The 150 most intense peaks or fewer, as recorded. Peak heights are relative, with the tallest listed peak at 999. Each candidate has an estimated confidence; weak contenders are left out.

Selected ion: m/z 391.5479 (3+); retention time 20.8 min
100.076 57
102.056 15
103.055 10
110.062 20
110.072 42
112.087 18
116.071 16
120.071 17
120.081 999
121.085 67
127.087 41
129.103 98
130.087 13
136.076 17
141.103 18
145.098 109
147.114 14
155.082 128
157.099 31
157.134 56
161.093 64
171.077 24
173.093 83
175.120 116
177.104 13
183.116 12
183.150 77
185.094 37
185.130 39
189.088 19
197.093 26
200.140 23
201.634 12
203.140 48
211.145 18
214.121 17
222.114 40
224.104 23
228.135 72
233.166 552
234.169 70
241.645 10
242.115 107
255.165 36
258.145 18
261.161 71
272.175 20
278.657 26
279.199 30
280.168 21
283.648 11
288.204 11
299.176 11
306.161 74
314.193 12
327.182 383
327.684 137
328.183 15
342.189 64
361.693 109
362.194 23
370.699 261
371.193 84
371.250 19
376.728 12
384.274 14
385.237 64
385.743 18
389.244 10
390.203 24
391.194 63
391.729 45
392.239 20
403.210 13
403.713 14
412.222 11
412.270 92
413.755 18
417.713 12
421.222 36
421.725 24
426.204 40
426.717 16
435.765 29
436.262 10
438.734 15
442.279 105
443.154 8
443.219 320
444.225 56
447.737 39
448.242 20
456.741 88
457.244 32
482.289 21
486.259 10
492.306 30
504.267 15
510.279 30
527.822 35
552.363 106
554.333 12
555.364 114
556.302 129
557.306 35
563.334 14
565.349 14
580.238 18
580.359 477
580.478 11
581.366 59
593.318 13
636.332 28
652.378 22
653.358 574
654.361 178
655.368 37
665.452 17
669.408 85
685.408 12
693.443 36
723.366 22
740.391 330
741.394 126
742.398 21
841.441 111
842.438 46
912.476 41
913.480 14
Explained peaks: 175.120 is y(1) +R, 306.161 is y(2) +M, 443.219 is y(3) +H, 222.114 is y(3)^2, 556.302 is y(4) +I, 278.657 is y(4)^2, 653.358 is y(5) +P, 327.182 is y(5)^2, 740.391 is y(6) +S, 370.699 is y(6)^2, 841.441 is y(7) +T, 421.222 is y(7)^2, 912.476 is y(8) +A, 456.741 is y(8)^2, 261.161 is b(2) +FI, 636.332 is y(5)-NH3, 723.366 is y(6)-NH3, 361.693 is y(6)-H2O^2, 412.222 is y(7)-H2O^2, 447.737 is y(8)-H2O^2, 233.166 is a(2), 145.098 is internal AT-CO, 155.082 is internal AT-H2O, 157.099 is internal SP-CO, 157.134 is internal IA-CO, 161.093 is internal TS-CO, 171.077 is internal TS-H2O, 173.093 is internal AT, 183.150 is internal PI-CO, 185.094 is internal SP, 185.130 is internal IA, 189.088 is internal TS, 211.145 is internal PI, 110.072 is imm(H), 112.087 is imm(R-NH3), 120.081 is imm(F), 121.085 is imm(F) M+1, 234.169 is a(2) M+1, 327.684 is y(5)^2 M+1, 328.183 is y(5)^2 M+2, 362.194 is y(6)-H2O^2 M+1, 421.725 is y(7)^2 M+1, 444.225 is y(3) M+1, 448.242 is y(8)-H2O^2 M+1, 457.244 is y(8)^2 M+1, 557.306 is y(4) M+1, 654.361 is y(5) M+1, 655.368 is y(5) M+2, 741.394 is y(6) M+1, 742.398 is y(6) M+2, 842.438 is y(7) M+1, 913.480 is y(8) M+1
Proposed peptide: FIATSPIHMR
Est. probability: 0.99
Calculated mass: 1171.6172 Da
Intensity explained: 68%
Bonds covered: 8 of 9
Termini: one end was not made by the enzyme

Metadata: In terms of species, the sample is from Desulfofundulus sp. TPOSR. Experimental condition: strain: TPOSR (DSM 110707); genome: GCF_011393055.1; material: cells; treatment: lactate (20 mM) as electron donor; time: mid-exponential phase. Protein digestion was performed with trypsin. Run on Orbitrap Exploris 480, fragmented with HCD.